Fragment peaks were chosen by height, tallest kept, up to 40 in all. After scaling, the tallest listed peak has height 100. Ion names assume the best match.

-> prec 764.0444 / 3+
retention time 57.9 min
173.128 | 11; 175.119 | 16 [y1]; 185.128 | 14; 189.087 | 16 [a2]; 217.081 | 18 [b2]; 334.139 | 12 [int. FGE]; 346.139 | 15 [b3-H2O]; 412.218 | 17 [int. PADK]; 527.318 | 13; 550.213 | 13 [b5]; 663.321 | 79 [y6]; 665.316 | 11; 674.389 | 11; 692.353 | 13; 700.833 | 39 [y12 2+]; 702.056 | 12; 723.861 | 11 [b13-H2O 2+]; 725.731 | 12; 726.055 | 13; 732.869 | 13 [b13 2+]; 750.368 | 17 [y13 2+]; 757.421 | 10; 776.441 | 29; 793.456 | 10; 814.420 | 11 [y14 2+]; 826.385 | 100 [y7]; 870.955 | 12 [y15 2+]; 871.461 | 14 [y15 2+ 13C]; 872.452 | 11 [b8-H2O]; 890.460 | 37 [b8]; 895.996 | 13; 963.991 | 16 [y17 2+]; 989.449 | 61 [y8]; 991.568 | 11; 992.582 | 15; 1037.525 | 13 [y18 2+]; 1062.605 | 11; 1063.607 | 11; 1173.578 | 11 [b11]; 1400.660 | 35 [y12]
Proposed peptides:
#1 DTFGELKVPADKYYGAQTMR (prob. 99%)
Elemental formula: C102H156N26O32S
Precursor mass error: +0.6 ppm
Share of listed intensity explained: 73%
Backbone bonds with an ion: 11 of 19
Observed mass: 2289.111 Da

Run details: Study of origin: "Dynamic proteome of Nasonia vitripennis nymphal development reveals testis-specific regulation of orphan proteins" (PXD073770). Source species: Nasonia vitripennis. Proteolytic enzyme: trypsin. The mass spectrometer used for acquisition was Q Exactive HF.